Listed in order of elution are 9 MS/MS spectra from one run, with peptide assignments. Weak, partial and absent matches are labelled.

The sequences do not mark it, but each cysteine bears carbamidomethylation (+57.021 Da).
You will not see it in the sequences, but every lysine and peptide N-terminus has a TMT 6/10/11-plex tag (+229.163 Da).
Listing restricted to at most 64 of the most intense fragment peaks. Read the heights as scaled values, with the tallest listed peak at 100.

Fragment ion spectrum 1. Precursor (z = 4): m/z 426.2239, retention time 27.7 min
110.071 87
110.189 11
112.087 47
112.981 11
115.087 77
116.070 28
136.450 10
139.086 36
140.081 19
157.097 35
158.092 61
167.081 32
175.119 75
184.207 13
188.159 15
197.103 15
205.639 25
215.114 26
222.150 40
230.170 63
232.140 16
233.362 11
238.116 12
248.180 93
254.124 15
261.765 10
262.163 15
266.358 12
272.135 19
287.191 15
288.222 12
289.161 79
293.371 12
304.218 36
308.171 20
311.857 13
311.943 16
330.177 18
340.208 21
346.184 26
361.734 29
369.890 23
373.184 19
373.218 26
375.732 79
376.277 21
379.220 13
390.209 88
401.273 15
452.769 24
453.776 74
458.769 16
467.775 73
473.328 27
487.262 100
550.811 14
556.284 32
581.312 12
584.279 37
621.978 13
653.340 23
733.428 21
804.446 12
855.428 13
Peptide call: GRPARPSPS[Phospho]PTGGR (prob. 0.95); GRPARPS[Phospho]PSPTGGR (prob. 0.05)
Localization is not certain.
Protein match: Centrosomal protein CCDC61 (CCDC61, Q9Y6R9)
Fragment assignments for the leading candidate:
imm(R-NH3)	112.087
y1-NH3	158.092
y1	175.119
y2-NH3	215.114
b2(2+)	222.150
whole tag	230.170
y2	232.140
b3-NH3(2+)	262.163
y3-NH3	272.135
b1	287.191
y3	289.161
y4-NH3	373.184
b5-NH3(2+)	375.732
y4	390.209
b7-NH3(2+)	467.775
y5	487.262
y6-H3PO4	556.284
y12-H3PO4(2+)	581.312
y7-H3PO4	653.340

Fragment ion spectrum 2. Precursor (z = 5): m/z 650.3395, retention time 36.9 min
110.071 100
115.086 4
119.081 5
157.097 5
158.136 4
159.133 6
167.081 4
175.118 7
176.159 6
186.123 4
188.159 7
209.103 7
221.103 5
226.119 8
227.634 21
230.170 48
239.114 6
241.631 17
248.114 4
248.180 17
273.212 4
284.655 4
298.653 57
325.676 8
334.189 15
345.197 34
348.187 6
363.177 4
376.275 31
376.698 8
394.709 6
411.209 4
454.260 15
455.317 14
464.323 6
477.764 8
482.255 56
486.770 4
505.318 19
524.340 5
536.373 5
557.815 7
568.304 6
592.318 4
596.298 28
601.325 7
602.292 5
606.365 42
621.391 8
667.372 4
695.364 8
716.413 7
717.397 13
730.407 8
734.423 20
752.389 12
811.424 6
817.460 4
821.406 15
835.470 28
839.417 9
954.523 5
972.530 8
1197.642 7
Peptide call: DHNVGS[Phospho]PPKSPTHASPQHTQTEK (prob. 0.55); DHNVGSPPKS[Phospho]PTHASPQHTQTEK (prob. 0.25); DHNVGSPPKSPTHAS[Phospho]PQHTQTEK (prob. 0.05)
Localization is not certain.
Protein match: Bridge-like lipid transfer protein family member 3B (BLTP3B, A0JNW5)
Fragment assignments for the leading candidate:
imm(H)	110.071
internal VG	157.097
internal HA	209.103
internal TH-H2O	221.103
internal PQ	226.119
whole tag	230.170
internal TH	239.114
b2(2+)	241.631
b3(2+)	298.653
b1	345.197
b4(2+)	348.187
internal PQH	363.177
y1	376.275
b5(2+)	376.698
b6-H3PO4(2+)	411.209
a2	454.260
internal PK	455.317
y6-H2O(2+)	477.764
b2	482.255
y6(2+)	486.770
y2	505.318
a3	568.304
b3	596.298
y3	606.365
a4	667.372
b4	695.364
y4-H2O	716.413
y4-NH3	717.397
b10-H3PO4(2+)	730.407
y4	734.423
b5	752.389
y5-H2O	817.460
b6-H3PO4	821.406
y5	835.470
y6-H2O	954.523
y6	972.530
y8	1197.642

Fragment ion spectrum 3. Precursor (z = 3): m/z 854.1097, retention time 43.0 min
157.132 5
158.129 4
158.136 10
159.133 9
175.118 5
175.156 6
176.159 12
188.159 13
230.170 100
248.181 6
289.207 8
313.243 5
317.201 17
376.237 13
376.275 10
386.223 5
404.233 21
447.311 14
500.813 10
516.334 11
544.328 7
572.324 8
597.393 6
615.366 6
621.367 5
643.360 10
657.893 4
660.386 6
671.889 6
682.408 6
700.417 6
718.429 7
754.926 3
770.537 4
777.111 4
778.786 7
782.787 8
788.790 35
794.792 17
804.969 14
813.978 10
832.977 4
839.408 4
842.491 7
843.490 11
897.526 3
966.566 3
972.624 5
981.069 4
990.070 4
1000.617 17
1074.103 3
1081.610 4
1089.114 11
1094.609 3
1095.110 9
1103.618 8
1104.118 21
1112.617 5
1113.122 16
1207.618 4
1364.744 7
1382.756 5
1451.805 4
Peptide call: SSPAAKPGSTPS[Phospho]RPSS[Phospho]AK (prob. 0.75); SSPAAKPGST[Phospho]PSRPSS[Phospho]AK (prob. 0.15); SSPAAKPGSTPS[Phospho]RPS[Phospho]SAK (prob. 0.05)
Localization is not certain.
Protein match: Microtubule-associated protein RP/EB family member 2 (MAPRE2, Q15555)
Fragment assignments for the leading candidate:
whole tag	230.170
a1	289.207
b1	317.201
a2	376.237
y1	376.275
b2-H2O	386.223
b2	404.233
y2	447.311
b6(2+)	500.813
y3-H3PO4	516.334
a4	544.328
b4	572.324
internal PAAK	597.393
a5	615.366
b9(2+)	621.367
b5	643.360
b10(2+)	671.889
y5-H3PO4	700.417
b12-H3PO4(2+)	754.926
b13-H3PO4(2+)	832.977
a6	972.624
b6	1000.617

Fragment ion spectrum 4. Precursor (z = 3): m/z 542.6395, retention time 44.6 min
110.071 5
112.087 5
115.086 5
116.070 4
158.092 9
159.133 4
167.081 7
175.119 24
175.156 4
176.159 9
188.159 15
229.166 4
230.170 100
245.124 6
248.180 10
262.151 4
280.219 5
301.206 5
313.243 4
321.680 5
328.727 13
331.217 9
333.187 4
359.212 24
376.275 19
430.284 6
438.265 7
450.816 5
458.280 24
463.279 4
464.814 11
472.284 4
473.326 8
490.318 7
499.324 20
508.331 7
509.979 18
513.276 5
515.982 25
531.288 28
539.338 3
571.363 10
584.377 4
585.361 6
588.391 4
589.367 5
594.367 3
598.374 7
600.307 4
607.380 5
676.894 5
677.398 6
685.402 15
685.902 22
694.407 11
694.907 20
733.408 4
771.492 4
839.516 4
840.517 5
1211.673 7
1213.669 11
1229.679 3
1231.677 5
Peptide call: EVIKS[Phospho]PTASR (prob. 0.99)
Protein match: SAM and SH3 domain-containing protein 1 (SASH1, O94885)
Fragment assignments:
imm(R-NH3)	112.087
y1-NH3	158.092
y1	175.119
whole tag	230.170
y2-NH3	245.124
y2	262.151
a1	331.217
y3	333.187
b1	359.212
a2	430.284
b2	458.280
b4(2+)	464.814
b5-H3PO4(2+)	499.324
precursor-H3PO4(3+)	509.979
y5-H2O	513.276
y5	531.288
b3	571.363
y9-H3PO4(2+)	585.361
b7-H3PO4(2+)	598.374
y6-H3PO4	600.307

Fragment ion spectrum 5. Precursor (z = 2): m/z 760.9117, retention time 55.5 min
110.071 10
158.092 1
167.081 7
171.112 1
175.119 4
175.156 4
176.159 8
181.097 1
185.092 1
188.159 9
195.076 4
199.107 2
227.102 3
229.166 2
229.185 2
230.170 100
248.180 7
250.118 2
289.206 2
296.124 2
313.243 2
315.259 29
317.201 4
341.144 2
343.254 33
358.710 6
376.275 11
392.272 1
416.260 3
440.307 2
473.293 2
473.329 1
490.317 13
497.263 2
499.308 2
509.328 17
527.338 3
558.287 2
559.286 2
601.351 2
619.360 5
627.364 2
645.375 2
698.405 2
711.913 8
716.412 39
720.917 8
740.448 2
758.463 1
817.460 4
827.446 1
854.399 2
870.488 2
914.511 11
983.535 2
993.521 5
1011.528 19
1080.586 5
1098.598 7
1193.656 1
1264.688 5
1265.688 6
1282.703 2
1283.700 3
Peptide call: LPS[Phospho]PTPENK (prob. 0.99)
Protein match: Disabled homolog 2-interacting protein (DAB2IP, Q5VWQ8)
Fragment assignments:
internal PT-CO	171.112
internal PT-H2O	181.097
internal PT	199.107
internal PE	227.102
whole tag	230.170
a1	315.259
internal PEN	341.144
b1	343.254
y4(2+)	358.710
y1	376.275
b2	440.307
y2-NH3	473.293
y2	490.317
b3-H3PO4	509.328
y3-H2O	601.351
y3	619.360
y4-H2O	698.405
precursor-H3PO4(2+)	711.913
y4	716.412
y5	817.460
y6	914.511
y7-H3PO4	983.535
y8-H3PO4	1080.586

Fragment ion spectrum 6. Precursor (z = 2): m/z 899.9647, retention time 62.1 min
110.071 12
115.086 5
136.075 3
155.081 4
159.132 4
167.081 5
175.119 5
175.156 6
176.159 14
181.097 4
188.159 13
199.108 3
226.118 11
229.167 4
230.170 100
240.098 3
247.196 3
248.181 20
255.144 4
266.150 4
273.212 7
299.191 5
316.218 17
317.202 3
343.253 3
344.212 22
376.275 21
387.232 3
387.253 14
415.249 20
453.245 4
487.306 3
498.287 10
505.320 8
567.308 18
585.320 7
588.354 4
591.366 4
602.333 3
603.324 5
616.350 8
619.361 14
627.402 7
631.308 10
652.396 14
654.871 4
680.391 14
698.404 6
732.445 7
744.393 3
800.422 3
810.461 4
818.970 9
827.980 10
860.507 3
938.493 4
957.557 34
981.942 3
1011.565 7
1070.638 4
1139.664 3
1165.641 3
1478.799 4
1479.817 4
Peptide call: NAM[Oxidation]S[Phospho]LPQLNEK (prob. 0.99)
Protein match: Cdc42 effector protein 4 (CDC42EP4, Q9H3Q1)
Fragment assignments:
whole tag	230.170
a1	316.218
b1	344.212
y1	376.275
a2	387.253
b2	415.249
internal PQLN	453.245
y2-H2O	487.306
b3-CH4SO	498.287
y2	505.320
y3-NH3	602.333
y3	619.361
b4-H3PO4	631.308
y4	732.445
b5-H3PO4	744.393
y5	860.507
y6	957.557
y7	1070.638
y8-H3PO4	1139.664

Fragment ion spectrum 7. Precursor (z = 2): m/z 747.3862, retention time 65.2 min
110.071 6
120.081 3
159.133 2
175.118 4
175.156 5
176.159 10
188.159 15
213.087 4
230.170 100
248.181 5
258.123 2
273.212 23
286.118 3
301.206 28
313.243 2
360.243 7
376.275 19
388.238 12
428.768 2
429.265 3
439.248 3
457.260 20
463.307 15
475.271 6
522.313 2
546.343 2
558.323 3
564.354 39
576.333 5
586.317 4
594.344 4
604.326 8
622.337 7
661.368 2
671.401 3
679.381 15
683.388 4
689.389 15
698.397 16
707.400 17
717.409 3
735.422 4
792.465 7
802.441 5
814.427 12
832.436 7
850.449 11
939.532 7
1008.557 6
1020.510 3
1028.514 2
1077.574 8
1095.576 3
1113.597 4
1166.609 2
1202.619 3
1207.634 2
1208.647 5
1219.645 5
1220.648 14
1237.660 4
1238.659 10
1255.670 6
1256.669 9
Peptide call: ASS[Phospho]FLDTSK (prob. 0.99)
Protein match: DmX-like protein 1 (DMXL1, Q9Y485)
Fragment assignments:
imm(F)	120.081
whole tag	230.170
a1	273.212
b1	301.206
a2	360.243
y1	376.275
b2	388.238
b3-H3PO4	457.260
y2	463.307
y3-H2O	546.343
y3	564.354
b4-H3PO4	604.326
y4-H2O	661.368
y4	679.381
precursor-H3PO4(2+)	698.397
b5-H3PO4	717.409
y5	792.465
b6-H3PO4	832.436
y6	939.532
y7-H3PO4	1008.557
b8-H3PO4	1020.510
y8-H3PO4	1095.576

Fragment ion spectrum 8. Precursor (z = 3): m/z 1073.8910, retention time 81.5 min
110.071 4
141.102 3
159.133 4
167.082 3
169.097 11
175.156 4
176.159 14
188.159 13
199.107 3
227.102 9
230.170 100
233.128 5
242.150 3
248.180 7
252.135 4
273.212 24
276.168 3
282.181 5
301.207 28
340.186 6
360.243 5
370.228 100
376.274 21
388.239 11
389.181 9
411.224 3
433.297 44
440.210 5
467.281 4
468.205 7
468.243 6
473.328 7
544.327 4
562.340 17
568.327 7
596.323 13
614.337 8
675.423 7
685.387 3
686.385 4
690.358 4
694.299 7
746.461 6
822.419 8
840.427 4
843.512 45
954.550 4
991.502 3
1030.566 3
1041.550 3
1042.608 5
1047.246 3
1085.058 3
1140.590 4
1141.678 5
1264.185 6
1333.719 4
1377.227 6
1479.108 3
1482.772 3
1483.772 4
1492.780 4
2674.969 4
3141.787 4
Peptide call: AS[Phospho]PEPELQLRPYQMEVAQPALEGK (prob. 0.99)
Protein match: Interferon-induced helicase C domain-containing protein 1 (IFIH1, Q9BYX4)
Fragment assignments:
internal PA-CO	141.102
internal PA	169.097
internal PE-CO	199.107
internal PE	227.102
whole tag	230.170
internal LQ	242.150
a1	273.212
internal PAL	282.181
b1	301.207
internal PEL	340.186
b2-H3PO4	370.228
y1	376.274
internal PYQ	389.181
internal PALE	411.224
y2	433.297
a2	440.210
b3-H3PO4	467.281
b2	468.205
internal PELQ	468.243
y3-H2O	544.327
y3	562.340
b4-H3PO4	596.323
y4	675.423
b4	694.299
y5	746.461
b6-H3PO4	822.419
y6	843.512
y7-NH3	954.550
y8	1042.608
y9	1141.678

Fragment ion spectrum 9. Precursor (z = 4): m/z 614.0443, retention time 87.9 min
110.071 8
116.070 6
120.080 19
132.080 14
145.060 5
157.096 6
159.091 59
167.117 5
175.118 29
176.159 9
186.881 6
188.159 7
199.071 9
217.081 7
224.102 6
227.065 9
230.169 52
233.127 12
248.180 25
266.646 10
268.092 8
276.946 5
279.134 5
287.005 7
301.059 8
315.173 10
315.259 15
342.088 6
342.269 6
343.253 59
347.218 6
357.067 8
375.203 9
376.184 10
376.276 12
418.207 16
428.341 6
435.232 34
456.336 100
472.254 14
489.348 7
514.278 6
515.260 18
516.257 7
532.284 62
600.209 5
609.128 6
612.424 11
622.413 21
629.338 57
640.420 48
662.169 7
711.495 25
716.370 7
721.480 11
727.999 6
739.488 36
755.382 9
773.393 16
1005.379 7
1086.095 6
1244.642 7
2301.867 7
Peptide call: LLPSVWS[Phospho]ESEDGAGSPPPYR (prob. 0.55); LLPSVWSES[Phospho]EDGAGSPPPYR (prob. 0.40)
Localization is not certain.
Protein match: Methyl-CpG-binding domain protein 1 (MBD1, Q9UIS9)
Fragment assignments for the leading candidate:
internal GS	145.060
imm(W)	159.091
y1	175.118
internal ES-H2O	199.071
internal ES	217.081
whole tag	230.169
y4(2+)	266.646
y5(2+)	315.173
a1	315.259
b1	343.253
y3-NH3	418.207
a2	428.341
y3	435.232
b2	456.336
y4-H2O	514.278
y4-NH3	515.260
y4	532.284
a4	612.424
b4-H2O	622.413
y5	629.338
b4	640.420
a5	711.495
y6	716.370
b5-H2O	721.480
b5	739.488
y7-H2O	755.382
y7	773.393

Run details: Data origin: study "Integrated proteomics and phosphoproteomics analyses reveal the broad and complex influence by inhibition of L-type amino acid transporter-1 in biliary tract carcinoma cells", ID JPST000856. Organism of origin: Homo sapiens. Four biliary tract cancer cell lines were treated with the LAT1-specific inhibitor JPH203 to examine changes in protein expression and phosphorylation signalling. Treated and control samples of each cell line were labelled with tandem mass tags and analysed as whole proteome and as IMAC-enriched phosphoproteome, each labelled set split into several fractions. The sample: strain: KKU-100; material: biliary tract cancer cells; extract: IMAC phosphopeptide enrichment. The protein sample was treated with trypsin for digestion. Spectra were acquired on Q Exactive.